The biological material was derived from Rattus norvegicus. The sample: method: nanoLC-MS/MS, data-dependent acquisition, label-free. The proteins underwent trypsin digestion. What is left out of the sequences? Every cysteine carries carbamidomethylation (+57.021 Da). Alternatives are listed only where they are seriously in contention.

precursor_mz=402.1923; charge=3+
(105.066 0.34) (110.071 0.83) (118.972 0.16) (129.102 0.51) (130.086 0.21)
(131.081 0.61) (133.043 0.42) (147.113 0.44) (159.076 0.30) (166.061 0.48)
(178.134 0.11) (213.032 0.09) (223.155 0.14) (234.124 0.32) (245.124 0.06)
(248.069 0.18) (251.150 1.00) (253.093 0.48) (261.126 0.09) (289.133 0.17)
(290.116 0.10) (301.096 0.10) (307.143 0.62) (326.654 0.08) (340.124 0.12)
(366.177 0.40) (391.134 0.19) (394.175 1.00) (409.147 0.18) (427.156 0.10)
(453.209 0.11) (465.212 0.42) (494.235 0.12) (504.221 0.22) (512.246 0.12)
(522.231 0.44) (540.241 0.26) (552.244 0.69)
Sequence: IHDSSLSASCK, probability 99%
Mass error: -0.3 ppm
Explained intensity: 79%
Protein match: Prosaposin (Psap, P10960)
Peak labels: [(110.071, "imm. H"), (129.102, "y1-H2O"), (130.086, "y1-NH3"), (131.081, "int. SA-CO"), (133.043, "imm. C(cam)"), (147.113, "y1"), (159.076, "int. SA"), (223.155, "a2"), (248.069, "int. SC"), (251.150, "b2"), (253.093, "int. HD"), (289.133, "y2-H2O"), (290.116, "y2-NH3"), (307.143, "y2"), (340.124, "int. HDS"), (366.177, "b3"), (394.175, "y3"), (427.156, "int. HDSS"), (453.209, "b4"), (465.212, "y4"), (512.246, "a5"), (522.231, "b5-H2O"), (540.241, "b5"), (552.244, "y5")]